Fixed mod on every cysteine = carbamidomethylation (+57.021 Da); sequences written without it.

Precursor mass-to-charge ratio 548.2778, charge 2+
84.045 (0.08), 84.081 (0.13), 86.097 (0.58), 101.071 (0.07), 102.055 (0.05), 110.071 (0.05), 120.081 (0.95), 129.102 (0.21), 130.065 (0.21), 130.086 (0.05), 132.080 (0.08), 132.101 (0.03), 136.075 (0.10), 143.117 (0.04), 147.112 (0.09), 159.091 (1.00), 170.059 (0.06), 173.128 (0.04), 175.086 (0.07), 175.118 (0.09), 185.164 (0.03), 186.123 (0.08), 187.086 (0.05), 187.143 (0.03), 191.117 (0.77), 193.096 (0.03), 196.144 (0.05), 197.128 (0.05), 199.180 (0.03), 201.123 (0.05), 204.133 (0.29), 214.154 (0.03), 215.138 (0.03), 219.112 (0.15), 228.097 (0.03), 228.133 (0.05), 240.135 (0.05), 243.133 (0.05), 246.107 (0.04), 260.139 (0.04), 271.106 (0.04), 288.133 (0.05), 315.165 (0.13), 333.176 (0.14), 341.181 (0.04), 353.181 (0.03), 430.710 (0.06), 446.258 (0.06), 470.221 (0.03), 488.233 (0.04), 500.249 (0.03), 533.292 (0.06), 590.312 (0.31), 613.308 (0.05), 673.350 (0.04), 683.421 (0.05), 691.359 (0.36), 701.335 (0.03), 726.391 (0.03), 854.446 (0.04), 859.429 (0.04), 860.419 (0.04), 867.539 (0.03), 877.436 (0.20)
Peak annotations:
ion	m/z
y1	147.11
y2	204.13
y3	333.18
y4	446.26
y5	533.29
y6	590.31
y7	691.36
y8	877.44
b2	219.11
y1-18	129.10
y1-17	130.09
y2-18	186.12
y3-18	315.17
y7-18	673.35
y8-18	859.43
y8-17	860.42
y8-17^2	430.71
a2	191.12
int SL-28	173.13
int SL	201.12
int LE-28	215.14
int TGS-18	228.10
int LE	243.13
int TGS	246.11
int WT-28	260.14
int WT	288.13
imm. E-18	84.05
imm. K-17	84.08
imm. L/I	86.10
imm. E	102.06
imm. F	120.08
imm. W	159.09
Proposed peptide: AFWTGSLEGK
How sure: 0.99
Lower-ranked matches: nothing close
Chemical formula: C51H74N12O15
Theoretical neutral mass: 1094.5397 Da
Cleavages seen: 8 of 9
Source protein: Iron starvation induced protein (ISIP2A, B7FYL2)
Location: 301-310
Measured neutral mass: 1094.541 Da
Cleavage: one end was not made by the enzyme
Order taken from the database: A1-F2

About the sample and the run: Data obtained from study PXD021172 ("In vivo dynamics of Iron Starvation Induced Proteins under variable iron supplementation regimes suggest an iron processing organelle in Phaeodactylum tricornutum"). Sampled organism(s): Phaeodactylum tricornutum. Recorded for this sample: material: cells. Proteins were subjected to digestion with trypsin. Instrument of acquisition: Q Exactive Plus.